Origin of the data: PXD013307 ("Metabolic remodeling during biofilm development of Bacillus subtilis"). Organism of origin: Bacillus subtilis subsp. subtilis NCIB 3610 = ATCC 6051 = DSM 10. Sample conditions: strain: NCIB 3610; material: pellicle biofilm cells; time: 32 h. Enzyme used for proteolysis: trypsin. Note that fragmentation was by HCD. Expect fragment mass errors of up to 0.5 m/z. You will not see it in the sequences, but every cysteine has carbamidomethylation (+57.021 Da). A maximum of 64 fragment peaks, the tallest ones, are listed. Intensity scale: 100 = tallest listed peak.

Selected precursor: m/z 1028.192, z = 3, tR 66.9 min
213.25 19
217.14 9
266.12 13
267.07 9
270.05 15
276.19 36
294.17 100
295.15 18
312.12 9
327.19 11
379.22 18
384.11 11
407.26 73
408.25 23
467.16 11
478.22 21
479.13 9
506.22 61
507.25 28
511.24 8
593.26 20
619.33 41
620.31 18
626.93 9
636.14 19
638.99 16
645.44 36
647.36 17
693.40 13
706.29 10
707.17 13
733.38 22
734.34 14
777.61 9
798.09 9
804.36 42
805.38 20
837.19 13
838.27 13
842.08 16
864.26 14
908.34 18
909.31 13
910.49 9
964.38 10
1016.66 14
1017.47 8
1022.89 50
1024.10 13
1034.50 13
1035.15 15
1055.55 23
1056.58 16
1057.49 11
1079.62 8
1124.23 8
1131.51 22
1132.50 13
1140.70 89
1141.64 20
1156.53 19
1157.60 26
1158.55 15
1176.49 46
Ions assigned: 593.26 = y5, 706.29 = y6 +I, 908.34 = y8 +AM, 1156.53 = y10 +TF, 647.36 = y11(2+) +H, 798.09 = y14(2+) +TAE, 1034.50 = y19(2+), 294.17 = b3 +HGV, 407.26 = b4 +I, 619.33 = b6 +VI, 733.38 = b7 +N, 804.36 = b8 +A, 276.19 = b3-18, 266.12 = a3, 379.22 = a4, 478.22 = a5, 506.22 = y4 or b5, 1055.55 = y9 or b11-18, 408.25 = b4 iso1, 620.31 = b6 iso1, 805.38 = b8 iso1, 909.31 = y8 iso1
Suggested sequence: HGVIVINAPN(deam)GNTISTAEHTFAMISSLMR 0.75; or HGVIVINAPNGN(deam)TISTAEHTFAMISSLMR 0.05; or HGVIVIN(deam)APNGNTISTAEHTFAMISSLMR 0.05
Positional isomers that this scan does not fully resolve.
From protein: D-3-phosphoglycerate dehydrogenase (serA, P35136)
Protein positions: 84-112
Species: Bacillus subtilis
Neutral mass: 3081.554 Da